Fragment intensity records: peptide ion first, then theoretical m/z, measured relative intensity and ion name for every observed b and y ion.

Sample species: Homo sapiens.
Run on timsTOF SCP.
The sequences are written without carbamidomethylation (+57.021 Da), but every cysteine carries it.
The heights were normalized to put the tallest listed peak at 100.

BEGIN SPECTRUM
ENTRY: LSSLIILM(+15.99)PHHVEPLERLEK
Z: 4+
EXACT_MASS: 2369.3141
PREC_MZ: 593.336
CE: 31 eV
Mass	height	ion
401.2395	37.7	b4
442.7636	75.4	y7++
693.8781	64.9	y11++
742.4044	18.4	y12++
787.4672	63.1	y6
815.9221	72.8	y13++
872.4642	100.0	y14++
884.5200	45.6	y7
929.0062	71.9	y15++
END SPECTRUM

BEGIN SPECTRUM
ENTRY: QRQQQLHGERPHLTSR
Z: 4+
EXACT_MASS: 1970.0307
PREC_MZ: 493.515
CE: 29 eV
Mass	height	ion
262.1510	55.0	y2
271.1457	81.4	b4++
335.1750	72.9	b5++
363.1987	57.9	y3
413.2256	51.4	b3
476.2827	75.0	y4
498.2727	67.9	y8++
526.7834	41.4	y9++
541.2841	75.0	b4
553.2785	70.7	b9++
595.3129	87.2	y10++
613.3416	49.3	y5
651.8549	100.0	y11++
669.3427	62.2	b5
710.3944	36.4	y6
715.8842	65.7	y12++
748.3849	32.9	b12++
782.4268	40.0	b6
END SPECTRUM

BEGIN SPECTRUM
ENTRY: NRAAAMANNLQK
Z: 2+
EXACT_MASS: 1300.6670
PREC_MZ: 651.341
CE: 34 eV
Mass	height	ion
275.1714	100.0	y2
342.1884	51.4	b3
388.2554	73.4	y3
413.2256	90.8	b4
484.2627	32.1	b5
502.2984	70.7	y4
615.3032	67.9	b6
616.3413	56.0	y5
686.3403	89.0	b7
687.3784	53.2	y6
800.3832	88.1	b8
818.4189	87.2	y7
889.4560	80.7	y8
914.4261	35.8	b9
1027.5101	8.3	b10
1031.5303	53.2	y10
1155.5687	66.1	b11
END SPECTRUM

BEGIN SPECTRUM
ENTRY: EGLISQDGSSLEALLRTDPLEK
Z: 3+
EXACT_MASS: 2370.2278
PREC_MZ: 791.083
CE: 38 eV
Mass	height	ion
300.1554	80.4	b3
413.2395	73.7	b4
486.2797	68.8	y8++
486.2922	100.0	y4
500.2715	28.8	b5
601.3192	21.4	y5
628.3301	26.0	b6
642.8615	33.3	y11++
702.3668	29.8	y6
742.9196	22.1	y13++
743.3570	20.3	b7
786.4356	47.4	y14++
800.3785	7.4	b8
814.9464	51.2	y15++
858.4680	28.1	y7
872.4598	32.6	y16++
936.4891	37.5	y17++
943.4787	30.5	b18++
971.5520	32.6	y8
980.0051	63.1	y18++
1036.5471	24.6	y19++
1121.5999	36.1	y21++
1284.7158	21.8	y11
1287.6063	3.2	b13
END SPECTRUM

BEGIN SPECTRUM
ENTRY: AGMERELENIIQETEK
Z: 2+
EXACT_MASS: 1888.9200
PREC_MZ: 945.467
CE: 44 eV
Mass	height	ion
377.2031	90.8	y3
506.2457	100.0	y4
634.3043	75.9	y5
1143.5463	81.6	b10
1256.6304	85.1	b11
END SPECTRUM

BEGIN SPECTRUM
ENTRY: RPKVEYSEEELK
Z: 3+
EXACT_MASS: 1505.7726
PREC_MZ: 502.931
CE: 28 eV
Mass	height	ion
254.1611	34.9	b2
260.1969	20.4	y2
305.6872	43.5	b5++
367.6820	65.1	y6++
382.2561	53.7	b3
387.2189	50.6	b6++
389.2395	61.6	y3
430.7349	68.2	b7++
449.2137	34.5	y7++
481.3245	63.1	b4
495.2562	50.2	b8++
513.7349	42.0	y8++
518.2820	64.3	y4
559.7775	83.9	b9++
610.3671	100.0	b5
624.2988	78.4	b10++
647.3246	40.8	y5
675.8430	36.5	y11++
680.8408	43.1	b11++
734.3567	82.4	y6
773.4305	28.2	b6
860.4625	30.2	b7
897.4200	58.8	y7
989.5051	11.0	b8
1026.4626	22.7	y8
1118.5476	31.4	b9
1125.5310	8.2	y9
1247.5902	14.1	b10
END SPECTRUM

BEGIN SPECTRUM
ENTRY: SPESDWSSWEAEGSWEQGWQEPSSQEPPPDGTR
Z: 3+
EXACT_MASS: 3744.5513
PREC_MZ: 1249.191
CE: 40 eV
Mass	height	ion
634.2993	100.0	y12++
702.2729	56.5	b6
739.3734	67.6	y7
1062.4163	50.0	b9
1242.5386	34.3	y22++
END SPECTRUM

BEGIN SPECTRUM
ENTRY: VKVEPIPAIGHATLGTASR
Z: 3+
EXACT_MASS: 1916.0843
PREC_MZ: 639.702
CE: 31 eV
Mass	height	ion
456.2816	25.6	b4
491.2572	24.7	y5
606.8586	11.2	b12++
626.3439	100.0	y13++
705.3890	30.9	y7
731.4122	54.2	y15++
776.4261	35.0	y8
795.9335	9.9	y16++
845.4678	28.7	y17++
913.4850	27.8	y9
970.5065	17.0	y10
END SPECTRUM

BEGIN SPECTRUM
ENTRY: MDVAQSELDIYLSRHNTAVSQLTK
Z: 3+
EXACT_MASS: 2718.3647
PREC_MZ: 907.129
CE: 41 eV
Mass	height	ion
247.0747	52.5	b2
346.1431	100.0	b3
361.2445	65.2	y3
417.1802	60.3	b4
545.2388	48.2	b5
632.2708	47.5	b6
761.3134	39.7	b7
865.9810	77.3	y15++
874.3975	33.3	b8
923.4945	58.2	y16++
980.0366	58.9	y17++
989.4244	48.2	b9
1044.5579	86.5	y18++
1088.0739	48.2	y19++
1152.1031	12.8	y20++
1187.6217	61.7	y21++
1287.1368	51.8	b23++
END SPECTRUM

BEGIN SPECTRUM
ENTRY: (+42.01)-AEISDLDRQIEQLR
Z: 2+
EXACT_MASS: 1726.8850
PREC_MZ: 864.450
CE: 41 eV
Mass	height	ion
416.2616	94.7	y3
545.3042	100.0	y4
658.3882	86.2	y5
671.3246	74.5	b6
786.4468	9.6	y6
1312.6379	86.2	b11
1440.6965	67.0	b12
END SPECTRUM

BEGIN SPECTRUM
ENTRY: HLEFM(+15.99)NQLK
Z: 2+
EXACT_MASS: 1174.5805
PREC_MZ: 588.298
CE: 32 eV
Mass	height	ion
251.1503	83.8	b2
260.1969	79.3	y2
380.1928	81.1	b3
527.2612	90.1	b4
674.2966	72.1	b5
788.3396	57.7	b6
796.4022	100.0	y6
916.3982	34.2	b7
925.4448	36.9	y7
END SPECTRUM